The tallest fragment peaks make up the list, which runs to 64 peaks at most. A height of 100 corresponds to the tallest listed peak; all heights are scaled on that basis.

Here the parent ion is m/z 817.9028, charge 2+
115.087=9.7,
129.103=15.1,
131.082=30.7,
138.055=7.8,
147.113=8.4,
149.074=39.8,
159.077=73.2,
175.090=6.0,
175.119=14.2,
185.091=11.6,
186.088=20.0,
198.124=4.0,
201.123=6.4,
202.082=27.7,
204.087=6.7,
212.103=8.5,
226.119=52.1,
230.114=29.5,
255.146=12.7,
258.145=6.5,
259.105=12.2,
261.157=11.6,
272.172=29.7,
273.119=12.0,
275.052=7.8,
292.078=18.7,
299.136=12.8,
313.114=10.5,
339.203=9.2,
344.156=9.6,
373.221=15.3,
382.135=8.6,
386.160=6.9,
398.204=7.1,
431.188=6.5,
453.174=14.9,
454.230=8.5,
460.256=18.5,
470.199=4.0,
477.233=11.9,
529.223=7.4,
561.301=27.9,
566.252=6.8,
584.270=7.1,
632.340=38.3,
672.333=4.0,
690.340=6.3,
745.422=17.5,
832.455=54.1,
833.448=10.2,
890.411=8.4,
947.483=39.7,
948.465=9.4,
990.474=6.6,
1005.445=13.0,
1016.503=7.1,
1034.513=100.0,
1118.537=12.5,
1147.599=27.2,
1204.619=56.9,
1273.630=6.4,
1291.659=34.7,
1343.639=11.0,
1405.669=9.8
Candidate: SAANSGLSDSLATSTPR (confidence 99%)
PTMs: none; Elemental formula: C65H111N21O28; Precursor mass error: +0.2 ppm; Share of listed intensity explained: 65%; Bonds covered: 15 of 16; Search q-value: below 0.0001; Protein match: STE20-related kinase adapter protein alpha (STRADA, A0ABI7XD81); Residues: 317-333; Taxon: Felis catus; Residues whose order the peaks leave open: S1-A2
Marked peaks:
  175.119 y1
  272.172 y2
  373.221 y3
  460.256 y4
  561.301 y5
  632.340 y6
  745.422 y7
  832.455 y8
  947.483 y9
  1034.513 y10
  1147.599 y11
  1204.619 y12
  1291.659 y13
  159.077 b2
  230.114 b3
  344.156 b4
  431.188 b5
  255.146 y2-NH3
  1016.503 y10-H2O
  212.103 b3-H2O
  470.199 b6-H2O
  584.270 b7-NH3
  131.082 a2
  186.088 internal AN
  201.123 internal LS
  202.082 internal NS
  258.145 internal SGL
  259.105 internal NSG
  273.119 internal ANS
Probable second peptide in the scan: MC[Carbamidomethyl]PQIDAENVTDNK (2+), giving y1 147.113, y2 261.157, b2 292.078, y4 477.233, y6 690.340, y9 1005.445, y10 1118.537, y12 1343.639

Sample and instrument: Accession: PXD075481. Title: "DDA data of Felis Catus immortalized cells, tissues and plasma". Taxonomy: Felis catus. Sample details: material: brain tissue; health: healthy. The digest was prepared with trypsin. The mass spectrometer used was Q Exactive HF, with HCD as the fragmentation method.